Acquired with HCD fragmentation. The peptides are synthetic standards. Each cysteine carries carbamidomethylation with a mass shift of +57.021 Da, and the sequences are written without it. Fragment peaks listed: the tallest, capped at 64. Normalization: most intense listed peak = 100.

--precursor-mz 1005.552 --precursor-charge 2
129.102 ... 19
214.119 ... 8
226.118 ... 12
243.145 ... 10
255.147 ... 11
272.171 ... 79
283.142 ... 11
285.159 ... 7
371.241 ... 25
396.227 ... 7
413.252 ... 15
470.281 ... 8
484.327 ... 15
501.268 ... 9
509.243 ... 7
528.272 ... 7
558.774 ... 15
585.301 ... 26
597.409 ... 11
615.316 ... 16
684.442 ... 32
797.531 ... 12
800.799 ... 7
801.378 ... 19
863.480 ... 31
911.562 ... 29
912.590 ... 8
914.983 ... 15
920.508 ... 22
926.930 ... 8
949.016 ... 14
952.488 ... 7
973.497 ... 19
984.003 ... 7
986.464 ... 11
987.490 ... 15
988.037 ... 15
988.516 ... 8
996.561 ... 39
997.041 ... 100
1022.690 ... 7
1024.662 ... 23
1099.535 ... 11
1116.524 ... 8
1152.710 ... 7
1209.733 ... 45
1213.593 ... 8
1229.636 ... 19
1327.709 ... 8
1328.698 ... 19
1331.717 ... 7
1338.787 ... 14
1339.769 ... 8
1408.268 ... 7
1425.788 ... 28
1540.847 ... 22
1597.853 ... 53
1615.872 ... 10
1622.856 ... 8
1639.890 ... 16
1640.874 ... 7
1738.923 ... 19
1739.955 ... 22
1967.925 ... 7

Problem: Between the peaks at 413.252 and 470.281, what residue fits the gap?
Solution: Measured gap 57.029 versus residue mass 57.021: a match to glycine (G).

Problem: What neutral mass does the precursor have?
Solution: Take the m/z, subtract 1.00728, multiply what remains by 2, and you get 2009.089 Da.

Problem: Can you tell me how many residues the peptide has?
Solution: It contains 19 residues.

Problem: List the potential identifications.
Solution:
1. LGNKGDSEGQINLSLLVPR - very high

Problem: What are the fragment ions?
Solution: 272.171 is y2+, 371.241 is y3+, 484.327 is y4+, 597.409 is y5+, 684.442 is y6+, 797.531 is y7+, 911.562 is y8+, 1024.662 is y9+, 1152.710 is y10+, 1209.733 is y11+, 1338.787 is y12+, 1425.788 is y13+, 1540.847 is y14+, 1597.853 is y15+, 863.480 is y16++, 920.508 is y17++, 949.016 is y18++, 285.159 is b3+, 413.252 is b4+, 470.281 is b5+, 585.301 is b6+, 801.378 is b8+, 986.464 is b10+, 1099.535 is b11+, 1213.593 is b12+, 1639.890 is b16+, 1738.923 is b17+, 255.147 is y2-NH3+, 396.227 is b4-NH3+, 1622.856 is b16-NH3+, 996.561 is parent-H2O++, 997.041 is parent-NH3++, 243.145 is int NK